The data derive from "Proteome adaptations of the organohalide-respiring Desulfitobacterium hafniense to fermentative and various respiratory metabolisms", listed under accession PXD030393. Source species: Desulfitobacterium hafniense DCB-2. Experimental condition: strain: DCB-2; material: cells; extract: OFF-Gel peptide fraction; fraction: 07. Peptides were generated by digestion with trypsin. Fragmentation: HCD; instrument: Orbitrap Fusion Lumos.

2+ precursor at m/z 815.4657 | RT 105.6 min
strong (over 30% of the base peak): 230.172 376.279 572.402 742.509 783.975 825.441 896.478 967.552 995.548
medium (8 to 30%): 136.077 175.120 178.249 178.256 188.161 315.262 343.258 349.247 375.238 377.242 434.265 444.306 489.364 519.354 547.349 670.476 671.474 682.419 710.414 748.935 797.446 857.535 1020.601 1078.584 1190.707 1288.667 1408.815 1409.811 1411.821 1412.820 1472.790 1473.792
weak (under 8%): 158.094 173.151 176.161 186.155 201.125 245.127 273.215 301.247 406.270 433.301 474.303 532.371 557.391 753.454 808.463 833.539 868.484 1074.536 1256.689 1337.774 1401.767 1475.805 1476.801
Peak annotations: 230.17 -> whole tag, 375.24 -> y3, 444.31 -> b2, 136.08 -> imm Y, 175.12 -> y1, 343.26 -> b1, 315.26 -> a1, 670.48 -> b4, 557.39 -> b3, 833.54 -> b5, 245.13 -> y2-NH3, 158.09 -> y1-NH3
Proposed peptides:
- (tmt)-LTILYYSGDLSR [60%]
- (tmt)-LTLLYYSGDLSR [25%]
Observed mass: 1628.917 Da
Likely co-fragmented peptide: (tmt)-FGLYDAVM(ox)LK(tmt) (2+), giving 376.28 -> y1, 434.27 -> b2, 489.36 -> y2, 547.35 -> b3, 710.41 -> b4, 825.44 -> b5, 896.48 -> b6, 995.55 -> b7